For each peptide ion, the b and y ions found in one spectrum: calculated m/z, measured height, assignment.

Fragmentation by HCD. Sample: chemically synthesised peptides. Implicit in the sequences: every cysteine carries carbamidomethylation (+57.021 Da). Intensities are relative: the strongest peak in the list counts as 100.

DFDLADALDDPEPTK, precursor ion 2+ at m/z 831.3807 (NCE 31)
* 147.113 -> 8 y_1
* 248.160 -> 4 y_2
* 263.103 -> 36 b_2
* 345.213 -> 54 y_3
* 378.130 -> 100 b_3
* 474.256 -> 1 y_4
* 491.214 -> 13 b_4
* 562.251 -> 8 b_5
* 571.309 -> 83 y_5
* 677.278 -> 4 b_6
* 686.336 -> 14 y_6
* 748.315 -> 7 b_7
* 801.362 -> 19 y_7
* 861.399 -> 1 b_8
* 914.447 -> 25 y_8
* 985.484 -> 24 y_9
* 1100.511 -> 48 y_10
* 1171.548 -> 42 y_11
* 1284.632 -> 9 y_12
* 1399.659 -> 7 y_13

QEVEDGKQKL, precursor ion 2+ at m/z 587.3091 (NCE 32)
* 132.102 -> 5 y_1
* 258.108 -> 79 b_2
* 260.197 -> 68 y_2
* 357.177 -> 16 b_3
* 388.255 -> 20 y_3
* 409.224 -> 13 y_7^2
* 458.759 -> 31 y_8^2
* 516.350 -> 12 y_4
* 521.762 -> 27 b_9^2
* 573.372 -> 74 y_5
* 688.399 -> 76 y_6
* 817.441 -> 96 y_7
* 914.421 -> 11 b_8
* 916.510 -> 100 y_8
* 1045.552 -> 19 y_9

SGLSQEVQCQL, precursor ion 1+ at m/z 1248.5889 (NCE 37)
* 258.145 -> 100 b_3
* 260.160 -> 24 y_2
* 345.177 -> 38 b_4
* 420.191 -> 42 y_3
* 473.235 -> 32 b_5
* 602.278 -> 58 b_6
* 701.346 -> 24 b_7